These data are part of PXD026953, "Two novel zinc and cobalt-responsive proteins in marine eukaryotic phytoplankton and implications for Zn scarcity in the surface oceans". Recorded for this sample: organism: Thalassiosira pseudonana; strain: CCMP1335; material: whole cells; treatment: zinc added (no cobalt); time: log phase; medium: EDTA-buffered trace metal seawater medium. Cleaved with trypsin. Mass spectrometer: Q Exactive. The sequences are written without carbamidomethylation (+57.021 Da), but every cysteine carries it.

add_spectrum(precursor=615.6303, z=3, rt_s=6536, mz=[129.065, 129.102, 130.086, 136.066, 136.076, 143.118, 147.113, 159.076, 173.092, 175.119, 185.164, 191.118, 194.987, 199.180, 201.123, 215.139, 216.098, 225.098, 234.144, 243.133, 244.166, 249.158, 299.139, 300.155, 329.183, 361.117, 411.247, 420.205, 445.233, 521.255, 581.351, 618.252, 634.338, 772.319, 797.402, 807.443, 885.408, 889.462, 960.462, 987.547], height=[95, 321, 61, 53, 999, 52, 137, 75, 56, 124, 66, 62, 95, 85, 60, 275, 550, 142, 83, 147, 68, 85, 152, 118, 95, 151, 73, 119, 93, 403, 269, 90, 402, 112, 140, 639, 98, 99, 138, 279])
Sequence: MDDKQPGIYYITGESK
How sure: very strong
Modifications: none
Molecular formula: C81H125N19O28S
Precursor mass error: +1.5 ppm
Intensity explained: 44%
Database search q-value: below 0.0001
Neutral mass: 1843.869 Da
Labelled peaks: [(129.102, "y1-H2O+"), (130.086, "y1-NH3+"), (136.076, "immonium Y"), (147.113, "y1+"), (173.092, "y3-H2O++"), (234.144, "y2+"), (420.205, "y4+"), (521.255, "y5+"), (618.252, "b5+"), (634.338, "y6+"), (772.319, "b7+"), (797.402, "y7+"), (885.408, "b8+"), (960.462, "y8+")]